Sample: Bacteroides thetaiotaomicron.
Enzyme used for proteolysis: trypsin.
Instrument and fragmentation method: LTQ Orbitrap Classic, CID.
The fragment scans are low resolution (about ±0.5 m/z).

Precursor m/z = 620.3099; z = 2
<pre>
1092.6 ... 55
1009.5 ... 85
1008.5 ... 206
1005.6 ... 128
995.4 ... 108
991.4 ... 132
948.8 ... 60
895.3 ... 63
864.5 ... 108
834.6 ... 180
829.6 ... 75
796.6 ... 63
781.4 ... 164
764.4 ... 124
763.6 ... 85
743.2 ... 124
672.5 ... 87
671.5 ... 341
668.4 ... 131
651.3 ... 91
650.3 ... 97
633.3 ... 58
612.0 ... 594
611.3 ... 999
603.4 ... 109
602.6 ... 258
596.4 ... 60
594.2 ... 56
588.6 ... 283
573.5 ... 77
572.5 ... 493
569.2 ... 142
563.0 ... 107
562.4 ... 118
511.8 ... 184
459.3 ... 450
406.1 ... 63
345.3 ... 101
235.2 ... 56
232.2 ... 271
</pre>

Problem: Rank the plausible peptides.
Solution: M[Oxidation]SGNYVINIGR
P(correct): 99%
Lower-ranked matches: none

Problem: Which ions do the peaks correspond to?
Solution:
m/z 232.2: y2
m/z 345.3: y3
m/z 459.3: y4
m/z 572.5: y5
m/z 671.5: y6
m/z 834.6: y7
m/z 948.8: y8
m/z 1005.6: y9
m/z 1092.6: y10
m/z 235.2: b2
m/z 406.1: b4
m/z 569.2: b5
m/z 668.4: b6
m/z 781.4: b7
m/z 895.3: b8
m/z 1008.5: b9
m/z 650.3: b6-H2O
m/z 764.4: b7-NH3
m/z 991.4: b9-NH3
m/z 611.3: parent-H2O²⁺
m/z 573.5: y5 M+1
m/z 672.5: y6 M+1
m/z 1009.5: b9 M+1

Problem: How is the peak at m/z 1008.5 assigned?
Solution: m/z: 1008.5 | Ion: b9 | Description: the first 9 residues (MSGNYVINI), charge 1+